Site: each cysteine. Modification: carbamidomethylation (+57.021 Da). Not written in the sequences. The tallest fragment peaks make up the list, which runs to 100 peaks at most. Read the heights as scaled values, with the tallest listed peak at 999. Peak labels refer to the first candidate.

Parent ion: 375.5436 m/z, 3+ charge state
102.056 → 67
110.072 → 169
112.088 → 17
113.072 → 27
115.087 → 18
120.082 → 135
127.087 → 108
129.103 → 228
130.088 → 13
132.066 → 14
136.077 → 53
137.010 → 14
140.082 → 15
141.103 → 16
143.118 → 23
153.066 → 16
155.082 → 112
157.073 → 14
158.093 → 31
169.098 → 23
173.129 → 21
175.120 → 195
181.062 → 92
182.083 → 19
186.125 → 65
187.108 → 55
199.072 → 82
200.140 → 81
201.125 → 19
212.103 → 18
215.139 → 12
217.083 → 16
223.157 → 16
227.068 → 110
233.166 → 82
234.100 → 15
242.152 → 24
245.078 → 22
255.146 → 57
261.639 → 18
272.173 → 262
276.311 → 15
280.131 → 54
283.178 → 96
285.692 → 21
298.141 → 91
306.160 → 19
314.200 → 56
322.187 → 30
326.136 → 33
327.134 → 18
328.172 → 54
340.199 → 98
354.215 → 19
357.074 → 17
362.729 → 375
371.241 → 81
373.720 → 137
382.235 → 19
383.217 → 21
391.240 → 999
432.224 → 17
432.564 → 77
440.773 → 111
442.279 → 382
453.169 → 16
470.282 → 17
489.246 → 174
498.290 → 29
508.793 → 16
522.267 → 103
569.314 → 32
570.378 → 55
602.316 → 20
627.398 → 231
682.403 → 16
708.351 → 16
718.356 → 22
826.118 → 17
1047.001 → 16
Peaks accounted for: 175.12: y1+, 272.17: y2+, 371.24: y3+, 186.13: y3++, 442.28: y4+, 570.38: y5+, 285.69: y5++, 627.40: y6+, 314.20: y6++, 362.73: y7++, 391.24: y8++, 440.77: y9++, 498.29: y10++, 245.08: b2+, 158.09: y1-NH3+, 255.15: y2-NH3+, 354.22: y3-NH3+, 227.07: b2-H2O+, 326.14: b3-H2O+, 102.06: a1+, 217.08: a2+, 127.09: int GP-CO, 155.08: int GP, 200.14: int KA, 212.10: int GPG, 283.18: int PGK, 340.20: int GPGK, 112.09: R-NH3 immonium
Peptide matches:
#1 EDVGPGKAVPR - 99%
Molecular formula: C48H81N15O16
Mass error: +9.2 ppm
Source protein: Aldo-keto reductase family 1 member A1 (AKR1A1, P14550)
Location: 62-72
Taxon: Homo sapiens

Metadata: The sample analysed here came from Homo sapiens. Sample details: method: Q Exactive, LC-MS/MS. The protease used was trypsin. Fragmentation | HCD.